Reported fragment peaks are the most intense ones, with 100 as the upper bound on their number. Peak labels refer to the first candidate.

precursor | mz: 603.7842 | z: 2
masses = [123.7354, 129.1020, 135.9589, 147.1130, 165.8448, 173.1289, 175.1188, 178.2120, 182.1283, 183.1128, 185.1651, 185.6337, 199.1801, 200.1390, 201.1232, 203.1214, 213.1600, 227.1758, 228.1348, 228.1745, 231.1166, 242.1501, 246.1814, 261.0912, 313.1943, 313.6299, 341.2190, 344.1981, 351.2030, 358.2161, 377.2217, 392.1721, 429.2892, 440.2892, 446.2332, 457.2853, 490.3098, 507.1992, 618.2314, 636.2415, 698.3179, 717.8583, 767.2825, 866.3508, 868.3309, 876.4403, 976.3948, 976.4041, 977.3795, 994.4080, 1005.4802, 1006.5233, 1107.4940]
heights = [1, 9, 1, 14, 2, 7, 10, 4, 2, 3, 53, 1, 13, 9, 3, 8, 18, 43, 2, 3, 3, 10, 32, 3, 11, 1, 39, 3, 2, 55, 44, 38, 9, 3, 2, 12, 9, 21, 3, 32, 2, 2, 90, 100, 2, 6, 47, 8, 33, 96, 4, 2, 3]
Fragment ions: y1 +R at 175.12 | y3 +GC(cam) at 392.17 | y4 +D at 507.20 | y5 +E at 636.24 | y6 +M at 767.28 | y7 +V at 866.35 | y8 +Q at 994.41 | y9 +I at 1107.49 | b2 +VI at 213.16 | b3 +Q at 341.22 | b4 +V at 440.29 | y5-H2O at 618.23 | y8-H2O at 976.39 | y8-NH3 at 977.38 | a2 at 185.17 | int(QV-CO) at 200.14 | int(VM-CO) at 203.12 | int(QV) at 228.13 | int(VM) at 231.12 | int(IQ) at 242.15 | int(ME) at 261.09
First choice: VIQVMEDGC(cam)R, 99%
PTMs: carbamidomethylation on C9 | Matched intensity: 66% | Protein match: 39S ribosomal protein L2, mitochondrial (LOC113503611, A0A7E5WM90) | Taxon: Trichoplusia ni

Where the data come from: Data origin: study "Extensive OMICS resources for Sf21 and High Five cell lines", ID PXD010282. Organisms in this study: Spodoptera frugiperda and Trichoplusia ni. Sample details: strain: High Five; material: cells; extract: tryptic peptides, high pH reversed-phase prefractionated; method: MaxQuant Andromeda peak list, HCD FTMS. The proteins had been digested by trypsin. The peak lists were processed by MaxQuant, which moves fragments of known charge to their 1+ m/z.